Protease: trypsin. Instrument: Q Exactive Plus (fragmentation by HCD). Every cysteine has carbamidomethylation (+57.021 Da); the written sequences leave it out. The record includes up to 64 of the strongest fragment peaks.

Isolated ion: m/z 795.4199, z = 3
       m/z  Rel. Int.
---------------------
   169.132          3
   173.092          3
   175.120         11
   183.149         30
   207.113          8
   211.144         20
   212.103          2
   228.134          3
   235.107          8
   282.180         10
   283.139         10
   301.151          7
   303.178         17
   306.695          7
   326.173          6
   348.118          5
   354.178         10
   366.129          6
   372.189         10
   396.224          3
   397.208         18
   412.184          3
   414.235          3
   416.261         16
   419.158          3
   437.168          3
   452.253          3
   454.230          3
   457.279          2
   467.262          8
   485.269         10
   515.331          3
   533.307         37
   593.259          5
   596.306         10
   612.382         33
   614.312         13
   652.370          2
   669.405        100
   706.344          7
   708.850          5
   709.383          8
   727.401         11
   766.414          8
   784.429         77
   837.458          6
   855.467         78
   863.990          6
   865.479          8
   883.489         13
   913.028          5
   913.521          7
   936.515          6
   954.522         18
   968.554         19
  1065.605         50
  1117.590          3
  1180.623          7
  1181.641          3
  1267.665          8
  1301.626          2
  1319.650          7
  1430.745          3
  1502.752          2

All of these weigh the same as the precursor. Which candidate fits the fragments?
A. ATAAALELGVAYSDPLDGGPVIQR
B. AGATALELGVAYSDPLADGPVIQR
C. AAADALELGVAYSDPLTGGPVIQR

B.

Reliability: firm
Interpreted peaks: y1 175.120, y2 303.178, y3 416.261, y4 515.331, y5 612.382, y5++ 306.695, y6 669.405, y8 855.467, y9 968.554, y10 1065.605, y10++ 533.307, y11 1180.623, y12 1267.665, b4 301.151, b5 372.189, b6 485.269, b7 614.312, b8 727.401, b10 883.489, b11 954.522, b12 1117.590, b14 1319.650, y8-H2O 837.458, b4-H2O 283.139, b5-H2O 354.178, b6-H2O 467.262, b7-H2O 596.306, b8-H2O 709.383, b9-H2O 766.414, b10-H2O 865.479, b11-H2O 936.515, b14-H2O 1301.626, a6 457.279, int(AT) 173.092, int(PL-CO) 183.149, int(AY-CO) 207.113, int(PL) 211.144, int(GVA) 228.134, int(AY) 235.107, int(PLA) 282.180, int(DPL) 326.173, int(YSD-H2O) 348.118, int(YSD) 366.129, int(DPLA) 397.208, int(AYSD) 437.168, int(PLADG) 454.230